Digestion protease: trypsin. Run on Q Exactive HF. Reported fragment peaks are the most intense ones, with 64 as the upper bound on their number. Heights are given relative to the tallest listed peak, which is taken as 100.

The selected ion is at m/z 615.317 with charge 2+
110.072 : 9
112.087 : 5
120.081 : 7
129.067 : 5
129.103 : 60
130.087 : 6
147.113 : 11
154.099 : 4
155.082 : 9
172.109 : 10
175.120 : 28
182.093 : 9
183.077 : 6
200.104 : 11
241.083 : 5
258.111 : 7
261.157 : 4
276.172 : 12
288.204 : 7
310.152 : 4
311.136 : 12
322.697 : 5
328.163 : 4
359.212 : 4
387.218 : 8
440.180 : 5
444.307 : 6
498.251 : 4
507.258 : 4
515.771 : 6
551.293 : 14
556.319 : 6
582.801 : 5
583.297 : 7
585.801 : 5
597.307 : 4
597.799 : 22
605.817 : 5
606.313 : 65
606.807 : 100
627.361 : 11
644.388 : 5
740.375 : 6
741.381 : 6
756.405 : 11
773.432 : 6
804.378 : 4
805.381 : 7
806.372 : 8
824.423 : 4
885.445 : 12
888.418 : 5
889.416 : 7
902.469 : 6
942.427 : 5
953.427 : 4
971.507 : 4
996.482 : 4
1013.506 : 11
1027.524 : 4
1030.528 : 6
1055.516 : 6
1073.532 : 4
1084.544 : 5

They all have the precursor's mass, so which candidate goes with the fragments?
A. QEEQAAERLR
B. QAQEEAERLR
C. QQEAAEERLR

Chosen: B (QAQEEAERLR). Matches among the b and y ions: 9 for A, 15 for B and 8 for C.

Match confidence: very high
Peak annotations: 112.087 = imm. R-17, 172.109 = a_2, 175.120 = y_1, 182.093 = b_2-18, 183.077 = b_2-17, 200.104 = b_2, 258.111 = internal QE, 288.204 = y_2, 310.152 = b_3-18, 311.136 = b_3-17, 322.697 = y_5^2, 328.163 = b_3, 387.218 = y_6^2, 440.180 = b_4-17, 444.307 = y_3, 507.258 = y_8-17^2, 515.771 = y_8^2, 551.293 = y_9^2, 556.319 = y_4-17, 606.313 = p-18^2, 606.807 = p-17^2, 627.361 = y_5-17, 644.388 = y_5, 756.405 = y_6-17, 773.432 = y_6, 885.445 = y_7-17, 902.469 = y_7, 942.427 = b_8, 1013.506 = y_8-17, 1027.524 = a_9, 1030.528 = y_8, 1055.516 = b_9, 1084.544 = y_9-17